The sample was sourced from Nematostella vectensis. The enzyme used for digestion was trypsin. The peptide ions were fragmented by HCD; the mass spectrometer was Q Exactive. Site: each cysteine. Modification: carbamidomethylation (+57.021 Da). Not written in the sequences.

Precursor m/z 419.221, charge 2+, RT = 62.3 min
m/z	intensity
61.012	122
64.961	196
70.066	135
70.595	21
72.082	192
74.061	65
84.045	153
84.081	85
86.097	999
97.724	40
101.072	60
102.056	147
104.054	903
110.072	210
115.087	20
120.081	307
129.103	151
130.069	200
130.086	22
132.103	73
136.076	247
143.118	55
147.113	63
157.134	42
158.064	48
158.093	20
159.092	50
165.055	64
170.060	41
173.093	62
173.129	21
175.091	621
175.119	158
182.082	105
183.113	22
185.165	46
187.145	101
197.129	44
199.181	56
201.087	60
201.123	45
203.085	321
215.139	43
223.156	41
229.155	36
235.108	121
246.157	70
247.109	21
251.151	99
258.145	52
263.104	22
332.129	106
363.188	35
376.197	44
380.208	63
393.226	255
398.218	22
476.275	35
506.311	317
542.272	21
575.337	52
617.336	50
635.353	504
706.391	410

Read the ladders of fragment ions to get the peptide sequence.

The 2+ precursor at m/z 419.221 corresponds to a neutral mass of 836.427 Da.

y fragments, read from the C-terminus, starting with one water and one proton (19.018):
y1 175.119: +156.101 = R
y2 246.157: +71.038 = A
y3 393.226: +147.069 = F
y4 506.311: +113.085 = L/I
y5 635.353: +129.042 = E
y6 706.391: +71.038 = A
MH+ minus the last y ion: 131.04 = M

b ladder, starting at 1.007 for a proton, read from the N-terminus:
b2 203.085: +202.078 = a gap that could be A + M, or D + S, or T + T
b3 332.129: +129.044 = E

With a calculated mass of 836.421 Da, MAEIFAR is the matched peptide. The steps do not tell L from I, so the letters chosen there are not shown by the ladders.

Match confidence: 0.99
Marked peaks:
86.097: imm. L/I
104.054: imm. M
175.091: a2
635.353: y5
706.391: y6
203.085: b2
506.311: y4
120.081: imm. F
393.226: y3
175.119: y1
84.045: imm. E-H2O
102.056: imm. E
332.129: b3
246.157: y2
173.093: internal-AE-CO
201.087: internal-AE
376.197: y3-NH3
158.093: y1-NH3